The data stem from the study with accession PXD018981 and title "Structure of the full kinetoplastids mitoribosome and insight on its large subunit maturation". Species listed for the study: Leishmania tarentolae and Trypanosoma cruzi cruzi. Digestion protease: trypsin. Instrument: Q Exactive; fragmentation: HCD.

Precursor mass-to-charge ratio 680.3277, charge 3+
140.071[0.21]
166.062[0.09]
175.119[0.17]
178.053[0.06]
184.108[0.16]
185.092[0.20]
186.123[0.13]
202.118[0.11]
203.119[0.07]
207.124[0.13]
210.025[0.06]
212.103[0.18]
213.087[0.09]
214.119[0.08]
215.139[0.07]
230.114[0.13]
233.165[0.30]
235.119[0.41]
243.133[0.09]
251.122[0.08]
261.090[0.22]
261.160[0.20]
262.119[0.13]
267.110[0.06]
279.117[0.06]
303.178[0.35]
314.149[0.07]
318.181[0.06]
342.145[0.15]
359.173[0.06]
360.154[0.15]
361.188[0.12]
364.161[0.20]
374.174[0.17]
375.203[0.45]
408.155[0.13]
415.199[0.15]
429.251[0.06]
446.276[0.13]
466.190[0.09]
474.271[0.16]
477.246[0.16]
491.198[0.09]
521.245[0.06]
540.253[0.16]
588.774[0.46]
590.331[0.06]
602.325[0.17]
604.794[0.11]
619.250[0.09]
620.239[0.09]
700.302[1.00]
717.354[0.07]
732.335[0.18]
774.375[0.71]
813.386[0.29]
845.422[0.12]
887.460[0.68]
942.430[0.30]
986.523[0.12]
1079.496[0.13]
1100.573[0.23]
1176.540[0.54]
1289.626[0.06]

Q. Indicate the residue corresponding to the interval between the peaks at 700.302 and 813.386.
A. The step is 113.084; leucine or isoleucine (L/I) has residue mass 113.084 and matches it.

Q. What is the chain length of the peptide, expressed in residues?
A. Residues: 16.

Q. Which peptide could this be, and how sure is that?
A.
  QTFMELLPHEIPHC[+57.0215]MR, 99%

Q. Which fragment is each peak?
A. 175.12 [y1]; 202.12 [a2]; 207.12 [internal PH-CO]; 212.10 [b2-H2O]; 213.09 [b2-NH3]; 215.14 [internal EL-CO]; 230.11 [b2]; 235.12 [internal PH]; 243.13 [internal EL]; 251.12 [internal FM-CO]; 261.09 [internal ME]; 267.11 [internal HE]; 279.12 [internal FM]; 342.15 [y5-NH3++]; 359.17 [b3-H2O]; 360.15 [b3-NH3]; 364.16 [internal PHE]; 374.17 [internal MEL]; 466.19 [y3]; 477.25 [internal LPHE]; 491.20 [b4-NH3]; 521.25 [internal FMEL]; 540.25 [y8++]; 588.77 [y9++]; 604.79 [b10-H2O++]; 619.25 [b5-H2O]; 620.24 [b5-NH3]; 700.30 [y5]; 732.34 [b6-H2O]; 813.39 [y6]; 845.42 [b7-H2O]; 942.43 [y7]; 1079.50 [y8]; 1176.54 [y9]; 1289.63 [y10]
Likely interfering peptide: IFNVLGDAIDQR, 2+, precursor 680.86. Ions: 261.16 [b2]; 303.18 [y2]; 375.20 [b3]; 474.27 [b4]; 602.33 [y5]; 717.35 [y6]; 774.38 [y7]; 887.46 [y8]; 986.52 [y9]; 1100.57 [y10]